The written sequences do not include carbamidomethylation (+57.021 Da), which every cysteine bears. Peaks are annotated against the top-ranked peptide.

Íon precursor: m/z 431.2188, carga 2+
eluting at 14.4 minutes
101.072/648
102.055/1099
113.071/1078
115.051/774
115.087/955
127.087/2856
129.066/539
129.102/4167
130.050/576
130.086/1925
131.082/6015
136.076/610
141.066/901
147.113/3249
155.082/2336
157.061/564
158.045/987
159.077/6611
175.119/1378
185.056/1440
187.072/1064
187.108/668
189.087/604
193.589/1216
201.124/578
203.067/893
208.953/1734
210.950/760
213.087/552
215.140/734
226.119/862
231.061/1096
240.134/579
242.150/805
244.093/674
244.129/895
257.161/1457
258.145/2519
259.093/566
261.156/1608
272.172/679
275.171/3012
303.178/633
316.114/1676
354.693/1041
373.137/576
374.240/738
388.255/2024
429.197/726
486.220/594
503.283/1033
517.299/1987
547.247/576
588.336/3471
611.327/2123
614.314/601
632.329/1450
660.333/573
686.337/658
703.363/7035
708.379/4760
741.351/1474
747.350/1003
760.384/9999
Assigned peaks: y1+ +K at 147.113; y2+ +Q at 275.171; y3+ +I at 388.255; y4+ +E at 517.299; y5+ +A at 588.336; y6+ +N[Deamidated] at 703.363; y7+ +G at 760.384; b2+ +TG at 159.077; y1-H2O+ at 129.102; y1-NH3+ at 130.086; y2-H2O+ at 257.161; y2-NH3+ at 258.145; y6-NH3+ at 686.337; b2-H2O+ at 141.066; a2+ at 131.082; int. N[Deamidated]A at 187.072; int. IQ at 242.150; int. GN[Deamidated]A at 244.093; int. N[Deamidated]AE at 316.114; int. GN[Deamidated]AE at 373.137; int. N[Deamidated]AEI at 429.197; immonium Q at 101.072; immonium E at 102.055
Rank 1: TGN[Deamidated]AEIQK
Chance of being right: 99%
Modifications: deamidation on N3 | Monoisotopic mass: 860.4240 Da | Mass error: -1.1 ppm | Matched intensity: 58% | Protein: Plakophilin-1 (PKP1, Q13835) | Location: 341-348

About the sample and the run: The biological material was derived from Homo sapiens. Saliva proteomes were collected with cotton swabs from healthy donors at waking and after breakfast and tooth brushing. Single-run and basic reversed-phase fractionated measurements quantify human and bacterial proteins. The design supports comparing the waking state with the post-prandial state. Conditions of this sample: material: saliva; clinical group: healthy; fraction: 7. Protease used: trypsin. Fragmented using HCD.